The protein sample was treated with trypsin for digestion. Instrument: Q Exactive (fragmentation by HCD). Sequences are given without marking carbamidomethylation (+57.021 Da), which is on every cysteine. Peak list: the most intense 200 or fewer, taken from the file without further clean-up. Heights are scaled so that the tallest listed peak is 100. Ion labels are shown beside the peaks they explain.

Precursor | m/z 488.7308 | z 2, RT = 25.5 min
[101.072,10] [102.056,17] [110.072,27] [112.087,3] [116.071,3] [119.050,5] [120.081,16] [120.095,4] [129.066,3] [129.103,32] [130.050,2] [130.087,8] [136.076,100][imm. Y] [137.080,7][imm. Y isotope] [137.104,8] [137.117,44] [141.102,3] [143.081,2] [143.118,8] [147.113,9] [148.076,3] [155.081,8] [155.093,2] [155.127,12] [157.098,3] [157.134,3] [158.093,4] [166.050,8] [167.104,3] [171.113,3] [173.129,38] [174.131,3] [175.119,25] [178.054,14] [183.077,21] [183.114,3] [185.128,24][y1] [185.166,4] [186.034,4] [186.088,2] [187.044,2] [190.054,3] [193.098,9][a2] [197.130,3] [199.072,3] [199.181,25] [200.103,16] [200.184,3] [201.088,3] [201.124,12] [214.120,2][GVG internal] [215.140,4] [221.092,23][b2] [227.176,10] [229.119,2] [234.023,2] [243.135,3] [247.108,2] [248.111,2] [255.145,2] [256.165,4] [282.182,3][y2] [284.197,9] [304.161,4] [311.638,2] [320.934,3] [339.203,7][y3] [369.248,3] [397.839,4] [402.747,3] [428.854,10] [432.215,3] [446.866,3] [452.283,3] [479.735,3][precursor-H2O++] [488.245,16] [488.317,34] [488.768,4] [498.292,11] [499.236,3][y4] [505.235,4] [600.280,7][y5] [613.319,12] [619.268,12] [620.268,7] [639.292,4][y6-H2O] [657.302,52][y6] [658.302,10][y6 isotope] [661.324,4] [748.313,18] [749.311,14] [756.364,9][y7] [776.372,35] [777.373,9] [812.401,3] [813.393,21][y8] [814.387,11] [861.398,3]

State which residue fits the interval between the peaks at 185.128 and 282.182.
Difference 97.054, in line with proline (P) (residue mass 97.053).

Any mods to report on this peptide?
Yes, specifically a heavy SILAC label on R9.

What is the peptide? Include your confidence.
YGVGTCGPR(+10.01) - 99%